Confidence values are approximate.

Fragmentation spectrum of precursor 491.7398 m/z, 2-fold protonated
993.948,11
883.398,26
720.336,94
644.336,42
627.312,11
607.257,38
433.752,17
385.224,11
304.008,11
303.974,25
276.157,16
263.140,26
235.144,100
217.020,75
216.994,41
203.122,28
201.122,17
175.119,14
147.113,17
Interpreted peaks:
y1 147.113
internal IS 201.122
a2 235.144
b2 263.140
y2 276.157
y5 607.257
y6 720.336
y7 883.398
Sequence: VYISDEEK
Estimated probability: 99%
PTMs: none | Molecular formula: C43H67N9O17 | Explained intensity: 54% | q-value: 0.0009 | Protein's organism: Danio rerio | Neutral mass: 981.465 Da | Residues whose order the peaks leave open: S4-E6

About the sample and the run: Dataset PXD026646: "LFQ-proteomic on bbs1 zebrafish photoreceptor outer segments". The sample derives from Danio rerio. Recorded for this sample: material: photoreceptor outer segments (retina); genotype: bbs1 knockout; time: adult, 5 months; extract: sucrose gradient enriched outer segments. Proteins were proteolysed with trypsin. These are HCD spectra acquired on Q Exactive HF.